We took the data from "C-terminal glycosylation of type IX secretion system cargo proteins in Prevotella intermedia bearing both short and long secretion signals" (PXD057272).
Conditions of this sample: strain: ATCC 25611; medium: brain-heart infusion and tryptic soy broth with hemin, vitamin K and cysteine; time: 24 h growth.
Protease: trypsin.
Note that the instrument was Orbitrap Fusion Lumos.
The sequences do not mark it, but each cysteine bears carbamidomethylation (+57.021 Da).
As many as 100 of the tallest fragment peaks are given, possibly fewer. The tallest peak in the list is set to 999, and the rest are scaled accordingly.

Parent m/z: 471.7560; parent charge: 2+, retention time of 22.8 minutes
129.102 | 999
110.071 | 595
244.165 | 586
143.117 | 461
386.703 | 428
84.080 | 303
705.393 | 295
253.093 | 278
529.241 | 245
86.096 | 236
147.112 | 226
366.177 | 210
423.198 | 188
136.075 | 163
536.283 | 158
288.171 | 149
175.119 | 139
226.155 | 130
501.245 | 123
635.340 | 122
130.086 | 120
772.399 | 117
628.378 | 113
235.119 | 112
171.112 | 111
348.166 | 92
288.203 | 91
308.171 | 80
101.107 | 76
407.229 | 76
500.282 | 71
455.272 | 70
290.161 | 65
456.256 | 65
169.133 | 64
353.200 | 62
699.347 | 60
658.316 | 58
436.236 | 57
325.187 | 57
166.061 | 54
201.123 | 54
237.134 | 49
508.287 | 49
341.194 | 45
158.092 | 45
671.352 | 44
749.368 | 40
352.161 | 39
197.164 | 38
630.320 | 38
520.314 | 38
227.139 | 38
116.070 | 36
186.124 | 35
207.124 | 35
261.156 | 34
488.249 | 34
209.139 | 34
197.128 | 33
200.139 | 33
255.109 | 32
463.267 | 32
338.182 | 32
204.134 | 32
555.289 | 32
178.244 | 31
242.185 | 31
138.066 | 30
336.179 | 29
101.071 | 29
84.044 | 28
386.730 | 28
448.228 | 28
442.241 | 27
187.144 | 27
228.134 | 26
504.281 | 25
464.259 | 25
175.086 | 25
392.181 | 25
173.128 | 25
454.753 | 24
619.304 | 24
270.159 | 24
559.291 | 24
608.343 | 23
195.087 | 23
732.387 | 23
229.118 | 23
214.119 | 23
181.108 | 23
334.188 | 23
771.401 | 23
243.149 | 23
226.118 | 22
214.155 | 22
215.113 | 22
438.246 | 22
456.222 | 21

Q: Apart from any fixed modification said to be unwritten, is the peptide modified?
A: No, none to report.

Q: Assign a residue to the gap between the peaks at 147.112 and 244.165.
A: The separation is 97.053, consistent with proline (P) at residue mass 97.053.

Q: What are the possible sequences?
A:
1. AVHDLYPK, 0.99

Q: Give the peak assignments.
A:
immonium K-17	84.080
immonium L/I	86.096
immonium K	101.107
immonium H	110.071
y1-18	129.102
y1-17	130.086
immonium Y	136.075
a2	143.117
y1	147.112
b2	171.112
int(DL-28)	201.123
int(VH-28)	209.139
y2-18	226.155
y2-17	227.139
int(DL)	229.118
int(VH)	237.134
y2	244.165
int(HD)	253.093
b3-18	290.161
b3	308.171
int(VHD)	352.161
int(HDL)	366.177
y6^2+	386.703
int(DLY)	392.181
y3	407.229
b4	423.198
y7^2+	436.236
a5	508.287
y4	520.314
int(HDLY)	529.241
b5	536.283
y5	635.340
a6	671.352
b6	699.347
y6	772.399

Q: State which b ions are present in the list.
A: b2, b3, b4, b5 and b6.

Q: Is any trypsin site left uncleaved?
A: None present.

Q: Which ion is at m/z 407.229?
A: m/z 407.229 is assigned as y3, that is, the last 3 residues (YPK), charge 1+.